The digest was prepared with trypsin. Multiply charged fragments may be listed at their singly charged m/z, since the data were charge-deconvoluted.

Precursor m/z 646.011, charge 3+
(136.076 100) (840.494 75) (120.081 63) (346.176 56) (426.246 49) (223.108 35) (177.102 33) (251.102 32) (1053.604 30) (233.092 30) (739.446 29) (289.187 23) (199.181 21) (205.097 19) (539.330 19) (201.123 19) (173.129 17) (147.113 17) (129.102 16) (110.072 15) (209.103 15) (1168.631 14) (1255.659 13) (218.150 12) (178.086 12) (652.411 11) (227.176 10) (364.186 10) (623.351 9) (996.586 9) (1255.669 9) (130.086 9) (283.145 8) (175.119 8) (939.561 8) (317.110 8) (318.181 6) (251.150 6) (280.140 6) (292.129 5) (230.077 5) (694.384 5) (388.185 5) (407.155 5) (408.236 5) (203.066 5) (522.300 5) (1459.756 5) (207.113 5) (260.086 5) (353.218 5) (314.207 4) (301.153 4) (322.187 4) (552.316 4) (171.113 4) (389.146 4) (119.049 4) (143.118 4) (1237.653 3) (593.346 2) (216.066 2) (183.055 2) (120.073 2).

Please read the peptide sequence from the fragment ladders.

Precursor at m/z 646.011 and 3+, hence neutral mass 1935.011 Da.

y ions: C-terminus first, starting mass water plus a proton (19.018):
y1 147.113: +128.095 = K
y2 218.150: +71.037 = A
y3 289.187: +71.037 = A
y4 426.246: +137.059 = H
y5 539.330: +113.084 = L/I
y6 652.411: +113.081 = L/I
y7 739.446: +87.035 = S
y8 840.494: +101.048 = T
y9 939.561: +99.067 = V
y10 996.586: +57.025 = G
y11 1053.604: +57.018 = G
y12 1168.631: +115.027 = D
y13 1255.669: +87.038 = S
y15 1459.756: +204.087 = a gap that could be F + G
Last y ion to whole peptide (MH+): 476.26 = a gap that this step does not resolve

b ladder from the N-terminus, baseline proton = 1.007:
b2 251.102: +250.095 = a gap that could be S + Y
b3 364.186: +113.084 = L/I

The complement of y 1459.756 lies 113.08 from b 364.186: L/I

Partial sequence: {250.095}LL{204.087}SDGGVTSLLHAAK. I and L are not distinguished.

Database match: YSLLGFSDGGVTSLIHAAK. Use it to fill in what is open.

Gap 250.095 -> YS (250.095)
Gap 204.087 -> GF (204.090)
The whole peptide comes to 1935.010 Da, against 1935.011 measured.

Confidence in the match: 99%
Peak annotations:
147.113: y1
218.150: y2
289.187: y3
426.246: y4
539.330: y5
652.411: y6
739.446: y7
840.494: y8
939.561: y9
996.586: y10
1053.604: y11
1168.631: y12
1255.669: y13
1459.756: y15
251.102: b2
364.186: b3
129.102: y1-H2O
130.086: y1-NH3
201.123: y2-NH3
408.236: y4-H2O
522.300: y5-NH3
1237.653: y13-H2O
233.092: b2-H2O
346.176: b3-H2O
223.108: a2
143.118: LG-CO internal
171.113: LG internal
177.102: GF-CO internal
199.181: LL-CO internal
203.066: SD internal
205.097: GF internal
209.103: HA internal
227.176: LL internal
230.077: DGG internal
251.150: IH internal
260.086: SDG internal
280.140: HAA internal
292.129: GFS internal
314.207: SLL internal
317.110: SDGG internal
318.181: LGF internal
322.187: IHA internal
407.155: GFSD internal
110.072: imm H
120.081: imm F
136.076: imm Y